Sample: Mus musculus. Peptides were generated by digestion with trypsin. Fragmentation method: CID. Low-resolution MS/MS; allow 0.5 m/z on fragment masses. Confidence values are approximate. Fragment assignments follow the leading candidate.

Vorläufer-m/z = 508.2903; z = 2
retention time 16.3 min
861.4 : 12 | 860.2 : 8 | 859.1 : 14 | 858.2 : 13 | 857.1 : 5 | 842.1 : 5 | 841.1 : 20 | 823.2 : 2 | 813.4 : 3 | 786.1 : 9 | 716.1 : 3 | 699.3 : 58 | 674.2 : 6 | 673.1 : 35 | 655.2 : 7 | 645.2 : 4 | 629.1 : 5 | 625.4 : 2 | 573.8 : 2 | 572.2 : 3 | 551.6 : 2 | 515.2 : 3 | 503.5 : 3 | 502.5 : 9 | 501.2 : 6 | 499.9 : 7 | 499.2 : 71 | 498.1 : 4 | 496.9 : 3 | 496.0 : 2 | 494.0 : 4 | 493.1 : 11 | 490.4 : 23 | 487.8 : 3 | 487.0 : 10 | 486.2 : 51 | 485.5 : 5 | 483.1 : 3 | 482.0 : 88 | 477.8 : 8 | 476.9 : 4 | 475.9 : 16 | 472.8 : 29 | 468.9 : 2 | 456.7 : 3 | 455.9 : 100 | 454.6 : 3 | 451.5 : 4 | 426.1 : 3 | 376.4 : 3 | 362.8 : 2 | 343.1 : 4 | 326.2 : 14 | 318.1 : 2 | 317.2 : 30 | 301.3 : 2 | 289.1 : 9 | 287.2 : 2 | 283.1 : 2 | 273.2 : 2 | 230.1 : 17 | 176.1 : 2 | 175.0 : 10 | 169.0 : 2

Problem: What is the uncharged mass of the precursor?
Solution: The m/z less the proton mass (1.00728), all multiplied by 2, is 1014.566 Da.

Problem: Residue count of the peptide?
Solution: Peptide length = 8 residues.

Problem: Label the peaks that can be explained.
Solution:
175.0,y1
289.1,a1
317.2,b1
326.2,y3-NH3
343.1,y3
426.1,y4-H2O
499.2,precursor-H2O^2+
501.2,y5
515.2,b3
572.2,b4
655.2,b5-H2O
673.1,b5
674.2,b5 iso1
699.3,y7
813.4,a7

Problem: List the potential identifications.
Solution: [TMT6plex]-SPTGTPAR, 95%

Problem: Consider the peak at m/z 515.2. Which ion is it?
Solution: That peak, m/z 515.2, is b3: the first 3 residues (SPT), charge 1+.